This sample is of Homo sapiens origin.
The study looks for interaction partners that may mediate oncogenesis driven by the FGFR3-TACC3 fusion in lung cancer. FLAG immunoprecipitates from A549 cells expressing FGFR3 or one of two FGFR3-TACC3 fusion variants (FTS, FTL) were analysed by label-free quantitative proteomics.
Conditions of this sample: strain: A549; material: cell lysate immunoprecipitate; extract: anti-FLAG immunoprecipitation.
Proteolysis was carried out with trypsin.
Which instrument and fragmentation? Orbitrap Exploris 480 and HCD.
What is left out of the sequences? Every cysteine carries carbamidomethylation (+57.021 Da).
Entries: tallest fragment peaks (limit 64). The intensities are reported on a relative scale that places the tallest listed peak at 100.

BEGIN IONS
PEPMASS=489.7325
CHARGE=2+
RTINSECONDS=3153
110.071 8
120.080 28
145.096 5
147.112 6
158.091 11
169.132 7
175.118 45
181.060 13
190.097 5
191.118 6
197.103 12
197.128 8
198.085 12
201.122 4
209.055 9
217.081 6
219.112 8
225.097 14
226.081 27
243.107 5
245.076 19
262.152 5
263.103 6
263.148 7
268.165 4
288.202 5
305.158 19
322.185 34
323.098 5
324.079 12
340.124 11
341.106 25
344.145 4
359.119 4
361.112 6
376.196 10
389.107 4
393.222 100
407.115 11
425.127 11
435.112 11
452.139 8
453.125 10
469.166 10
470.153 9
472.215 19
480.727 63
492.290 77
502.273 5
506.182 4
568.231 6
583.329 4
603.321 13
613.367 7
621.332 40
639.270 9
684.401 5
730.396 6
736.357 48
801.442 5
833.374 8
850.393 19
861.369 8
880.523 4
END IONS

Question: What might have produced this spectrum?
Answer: QNDEVAFR
Assignment confidence: almost certain

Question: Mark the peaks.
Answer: 120.08: F immonium | 158.09: y1-NH3 | 175.12: y1 | 191.12: internal AF-CO | 217.08: internal DE-CO | 219.11: internal AF | 225.10: b2-H2O | 226.08: b2-NH3 | 243.11: b2 | 245.08: internal DE | 305.16: y2-NH3 | 322.19: y2 | 340.12: b3-H2O | 341.11: b3-NH3 | 344.15: internal DEV | 359.12: internal NDE | 376.20: y3-NH3 | 393.22: y3 | 469.17: b4-H2O | 470.15: b4-NH3 | 480.73: prec-H2O(2+) | 492.29: y4 | 568.23: b5-H2O | 603.32: y5-H2O | 621.33: y5 | 639.27: b6-H2O | 736.36: y6 | 833.37: y7-NH3 | 850.39: y7